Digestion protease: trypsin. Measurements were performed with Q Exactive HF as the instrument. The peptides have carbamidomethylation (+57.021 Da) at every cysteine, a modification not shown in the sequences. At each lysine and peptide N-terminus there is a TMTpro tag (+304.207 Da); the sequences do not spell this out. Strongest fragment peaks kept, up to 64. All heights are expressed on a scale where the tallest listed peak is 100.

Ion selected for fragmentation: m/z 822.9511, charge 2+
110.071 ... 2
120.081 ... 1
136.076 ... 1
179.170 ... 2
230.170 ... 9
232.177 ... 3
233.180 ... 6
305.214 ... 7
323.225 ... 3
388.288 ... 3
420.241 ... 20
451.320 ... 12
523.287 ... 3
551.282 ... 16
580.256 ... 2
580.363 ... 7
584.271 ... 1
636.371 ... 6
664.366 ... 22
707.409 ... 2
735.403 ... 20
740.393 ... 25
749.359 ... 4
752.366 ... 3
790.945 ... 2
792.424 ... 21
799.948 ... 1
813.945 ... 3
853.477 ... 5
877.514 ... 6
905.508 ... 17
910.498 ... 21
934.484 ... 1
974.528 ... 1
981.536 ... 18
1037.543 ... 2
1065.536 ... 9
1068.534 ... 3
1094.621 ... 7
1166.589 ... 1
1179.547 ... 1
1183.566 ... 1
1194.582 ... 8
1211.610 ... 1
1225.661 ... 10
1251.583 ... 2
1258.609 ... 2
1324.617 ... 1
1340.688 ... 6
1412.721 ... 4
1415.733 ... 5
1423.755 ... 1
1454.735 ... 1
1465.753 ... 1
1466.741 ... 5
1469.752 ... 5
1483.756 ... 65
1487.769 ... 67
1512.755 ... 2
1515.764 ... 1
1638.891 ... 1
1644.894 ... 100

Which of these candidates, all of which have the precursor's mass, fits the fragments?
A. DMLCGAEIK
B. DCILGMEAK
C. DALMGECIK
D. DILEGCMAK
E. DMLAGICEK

Answer: E
Matched b and y fragment ions: 8 for A, 4 for B, 8 for C, 4 for D and 16 for E.

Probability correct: 0.99
Identified fragments: 451.32 = y1; 580.36 = y2; 740.39 = y3; 853.48 = y4; 910.50 = y5; 981.54 = y6; 1094.62 = y7; 1225.66 = y8; 420.24 = b1; 551.28 = b2; 664.37 = b3; 735.40 = b4; 792.42 = b5; 905.51 = b6; 1065.54 = b7; 1194.58 = b8; 523.29 = a2; 636.37 = a3; 707.41 = a4; 877.51 = a6; 1037.54 = a7; 1166.59 = a8; 813.95 = p-H2O 2+; 1644.89 = p; 305.21 = tag ion